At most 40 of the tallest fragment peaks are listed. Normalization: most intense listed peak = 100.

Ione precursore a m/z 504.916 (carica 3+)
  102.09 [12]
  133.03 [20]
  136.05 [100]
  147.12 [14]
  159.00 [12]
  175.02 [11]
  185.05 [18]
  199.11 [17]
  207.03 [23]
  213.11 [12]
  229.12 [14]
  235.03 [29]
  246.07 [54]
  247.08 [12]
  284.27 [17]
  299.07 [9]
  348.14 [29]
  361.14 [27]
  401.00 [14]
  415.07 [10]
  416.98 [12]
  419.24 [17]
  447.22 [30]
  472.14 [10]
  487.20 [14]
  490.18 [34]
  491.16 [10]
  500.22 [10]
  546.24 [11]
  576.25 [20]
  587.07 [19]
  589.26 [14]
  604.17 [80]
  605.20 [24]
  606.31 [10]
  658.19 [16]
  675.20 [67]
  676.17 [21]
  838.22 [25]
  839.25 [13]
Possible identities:
1. YALVVEYANEDAR - very strong, 99%
Mods: none | Calculated monoisotopic mass: 1511.7256 Da | Intensity explained: 58% | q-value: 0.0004 | From protein: Laminin subunit alpha-5 (LAMA5, O15230) | Position in protein: 1109-1121 | Neutral mass: 1511.726 Da
Fragment ions: 175.02 -> y1, 246.07 -> y2, 361.14 -> y3, 490.18 -> y4, 604.17 -> y5, 235.03 -> b2, 348.14 -> b3, 447.22 -> b4, 546.24 -> b5, 472.14 -> y4-H2O, 658.19 -> y6-NH3, 207.03 -> a2, 419.24 -> a4, 838.22 -> y7 or b7, 136.05 -> imm Y, 491.16 -> y4 isotope, 605.20 -> y5 isotope

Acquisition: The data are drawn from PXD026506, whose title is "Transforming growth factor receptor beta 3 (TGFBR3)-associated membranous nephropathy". The biological material was derived from Homo sapiens. The study looks for the target antigen in a form of membranous nephropathy linked to TGFBR3. Immune complexes were eluted from frozen kidney biopsies with protein G beads, and glomeruli from fixed biopsies were laser-microdissected for proteomics. Sample conditions: extract: protein G immunoprecipitation of immune complexes. For digestion, trypsin was used. Acquired on Orbitrap Fusion Lumos. The fragment scans are low resolution (about ±0.5 m/z).